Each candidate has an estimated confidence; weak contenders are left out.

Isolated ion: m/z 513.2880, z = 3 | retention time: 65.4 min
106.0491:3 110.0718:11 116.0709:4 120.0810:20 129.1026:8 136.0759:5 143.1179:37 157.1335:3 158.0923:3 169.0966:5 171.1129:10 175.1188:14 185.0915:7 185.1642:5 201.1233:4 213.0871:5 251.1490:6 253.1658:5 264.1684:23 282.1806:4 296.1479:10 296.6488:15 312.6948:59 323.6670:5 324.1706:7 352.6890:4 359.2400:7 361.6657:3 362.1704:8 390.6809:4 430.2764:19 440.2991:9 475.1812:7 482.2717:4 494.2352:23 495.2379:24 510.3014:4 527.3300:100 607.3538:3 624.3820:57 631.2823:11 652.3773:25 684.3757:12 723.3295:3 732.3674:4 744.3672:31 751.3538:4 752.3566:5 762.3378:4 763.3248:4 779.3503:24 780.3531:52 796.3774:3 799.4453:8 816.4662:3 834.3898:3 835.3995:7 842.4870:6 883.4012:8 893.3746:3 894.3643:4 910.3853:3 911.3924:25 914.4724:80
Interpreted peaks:
175.12	y1
359.24	y3
430.28	y4
527.33	y5
264.17	y5^2+
624.38	y6
312.69	y6^2+
684.38	y12^2+
171.11	b2
440.30	b4
652.38	b6
799.45	b7
914.47	b8
158.09	y1-NH3
510.30	y5-NH3
607.35	y6-NH3
143.12	a2
169.10	internal-PA
185.09	internal-PD-CO
213.09	internal-PD
282.18	internal-PAL
475.18	internal-PDFD
482.27	internal-IRPD
120.08	Imm-F
Sequence: GLIRPDFDPPALAR
Posterior probability: 99%
Modified residues: none
Calculated monoisotopic mass: 1536.8413 Da
Error: +0.6 ppm
Species: Paracoccus denitrificans
Stretches of unproven order: G1-L2, I3-R4, P5-D6, L12-A13

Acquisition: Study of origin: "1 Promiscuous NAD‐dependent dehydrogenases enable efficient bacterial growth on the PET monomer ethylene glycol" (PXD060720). The origin of the sample is Paracoccus denitrificans SD1. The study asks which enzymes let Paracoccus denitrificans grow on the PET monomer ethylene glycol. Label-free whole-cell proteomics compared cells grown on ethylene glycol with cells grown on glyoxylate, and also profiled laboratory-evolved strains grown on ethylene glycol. Sample conditions: material: cells. The digest was prepared with trypsin. Acquired on Orbitrap Exploris 480 with HCD.